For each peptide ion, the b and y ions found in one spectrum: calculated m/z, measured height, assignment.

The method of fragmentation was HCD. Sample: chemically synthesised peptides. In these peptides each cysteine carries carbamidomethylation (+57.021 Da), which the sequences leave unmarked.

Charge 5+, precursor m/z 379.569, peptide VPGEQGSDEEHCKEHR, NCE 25
    (156.59;500) y2++
    (175.12;3501) y1
    (197.13;1700) b2
    (254.15;3000) b3
    (285.16;500) y4++
    (289.47;800) y6+++
    (312.18;4199) y2
    (365.18;5498) y5++
    (375.50;900) y8+++
    (383.19;3000) b4
    (413.84;5801) y9+++
    (433.71;5400) y6++
    (441.22;2500) y3
    (442.85;6099) y10+++
    (461.86;2200) y11+++
    (498.23;3101) y7++
    (511.25;400) b5
    (562.75;5601) y8++
    (569.32;1200) y4
    (620.26;10000) y9++
    (663.78;1200) y10++
    (692.29;600) y11++
    (729.35;2400) y5
    (866.40;500) y6

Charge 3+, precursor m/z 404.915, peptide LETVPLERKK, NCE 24
    (147.11;300) y1
    (243.13;3201) b2
    (344.18;300) b3
    (385.75;10000) y6++
    (431.31;200) y3
    (435.28;1000) y7++
    (485.81;7900) y8++
    (550.33;5601) y9++
    (560.35;300) y4
    (673.44;200) y5
    (770.49;3201) y6

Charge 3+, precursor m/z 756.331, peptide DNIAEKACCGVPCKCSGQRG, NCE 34
    (230.08;10000) b2
    (232.14;200) y2
    (343.16;2700) b3
    (360.20;100) y3
    (396.69;500) y7++
    (414.20;1000) b4
    (417.22;600) y4
    (476.71;1200) y8++
    (504.25;1400) y5
    (525.23;6299) y9++
    (543.24;400) b5
    (574.77;100) y10++
    (603.28;200) y11++
    (664.28;3301) y6
    (683.29;400) y12++
    (742.37;500) b7
    (763.31;600) y13++
    (792.38;2200) y7
    (798.83;1200) y14++
    (862.88;1000) y15++
    (902.40;200) b8
    (927.40;700) y16++
    (952.41;1400) y8
    (954.40;400) b17++
    (962.92;1200) y17++
    (1019.46;200) y18++
    (1049.46;9102) y9
    (1119.46;400) b10
    (1148.53;200) y10
    (1205.55;400) y11
    (1218.52;100) b11
    (1365.58;300) y12

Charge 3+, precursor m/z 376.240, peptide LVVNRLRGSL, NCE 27
    (132.10;100) y1
    (213.16;300) b2
    (408.25;400) y7++
    (457.78;10000) y8++
    (498.31;100) b9++
    (507.31;7598) y9++
    (545.34;100) y5

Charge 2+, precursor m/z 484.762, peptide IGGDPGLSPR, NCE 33
    (171.11;1300) b2
    (175.12;100) y1
    (228.13;500) b3
    (272.17;300) y2
    (313.68;2400) y6++
    (343.16;1500) b4
    (359.20;700) y3
    (472.29;300) y4
    (497.24;100) b6
    (529.31;1000) y5
    (610.32;100) b7
    (626.36;10000) y6
    (741.39;200) y7
    (798.41;800) y8
    (855.43;3701) y9

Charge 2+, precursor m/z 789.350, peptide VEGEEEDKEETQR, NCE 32
    (175.12;1282) y1
    (229.12;2820) b2
    (286.14;1538) b3
    (404.23;1538) y3
    (415.18;769) b4
    (517.74;769) y8++
    (533.27;1538) y4
    (544.22;513) b5
    (582.26;1538) y9++
    (646.78;769) y10++
    (662.31;2820) y5
    (675.29;10000) y11++
    (739.82;6411) y12++
    (788.29;513) b7
    (790.41;2563) y6
    (905.43;3076) y7
    (1034.47;3333) y8
    (1045.43;513) b9
    (1163.52;3076) y9
    (1349.58;3589) y11
    (1478.62;513) y12

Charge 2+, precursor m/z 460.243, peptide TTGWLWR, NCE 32
    (203.10;1700) b2
    (330.68;200) y4++
    (361.20;1500) y2
    (474.28;3000) y3
    (660.36;1801) y4
    (717.38;10000) y5
    (818.43;1200) y6

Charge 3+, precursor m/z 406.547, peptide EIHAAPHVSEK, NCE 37
    (147.11;7798) y1
    (276.16;2300) y2
    (300.16;2200) y5++
    (310.16;200) b6++
    (348.69;3601) y6++
    (363.19;10000) y3
    (378.69;500) b7++
    (380.19;2500) b3
    (384.21;300) y7++
    (419.72;200) y8++
    (451.23;1700) b4
    (462.26;5498) y4
    (488.25;400) y9++
    (522.27;2600) b5
    (599.31;3000) y5
    (619.32;500) b6
    (696.37;2400) y6
    (756.38;200) b7
    (767.40;700) y7
    (838.44;700) y8

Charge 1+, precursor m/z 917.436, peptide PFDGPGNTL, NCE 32
    (233.15;600) y2
    (245.13;1100) b2
    (347.19;700) y3
    (360.16;3601) b3
    (417.18;3701) b4
    (501.27;10000) y5
    (514.23;1200) b5
    (558.29;4600) y6
    (571.25;2500) b6
    (673.32;1100) y7
    (685.29;3899) b7
    (786.34;2100) b8
    (820.38;700) y8

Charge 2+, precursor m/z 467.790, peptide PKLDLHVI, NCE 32
    (132.10;900) y1
    (226.15;2700) b2
    (231.17;1700) y2
    (352.71;10000) b6++
    (368.23;2000) y3
    (402.24;2500) b7++
    (419.26;1500) y7++
    (454.27;1000) b4
    (481.31;1500) y4
    (567.35;800) b5
    (596.34;1300) y5
    (704.41;4299) b6
    (709.42;3201) y6
    (803.48;600) b7
    (837.52;2200) y7

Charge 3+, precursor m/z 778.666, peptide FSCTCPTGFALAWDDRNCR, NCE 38
    (175.12;1300) y1
    (235.11;1500) b2
    (303.15;700) y4++
    (335.15;500) y2
    (360.66;900) y5++
    (395.14;700) b3
    (449.19;1400) y3
    (511.22;200) y7++
    (546.74;500) y8++
    (603.28;700) y9++
    (605.29;2000) y4
    (638.80;700) y10++
    (712.33;700) y11++
    (720.32;1400) y5
    (740.84;1500) y12++
    (791.36;1899) y13++
    (835.35;100) y6
    (839.89;10000) y14++
    (919.91;2200) y15++
    (970.43;1801) y16++
    (1050.45;900) y17++
    (1093.96;500) y18++

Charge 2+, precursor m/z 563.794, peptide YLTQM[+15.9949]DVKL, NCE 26
    (132.10;300) y1
    (260.20;1700) y2
    (277.15;2900) b2
    (359.27;1000) y3
    (378.20;500) b3
    (425.72;1200) y7++
    (474.29;300) y4
    (482.26;400) y8++
    (498.25;200) b8++
    (506.26;100) b4
    (621.33;900) y5
    (653.30;100) b5
    (749.39;1200) y6
    (768.32;700) b6
    (850.43;10000) y7
    (867.39;1000) b7
    (963.52;1200) y8

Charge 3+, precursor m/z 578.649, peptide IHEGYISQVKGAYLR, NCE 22
    (251.15;800) b2
    (380.19;200) b3
    (578.31;2900) b10++
    (579.32;10000) y5
    (677.88;600) y12++
    (707.42;100) y6
    (742.40;2000) y13++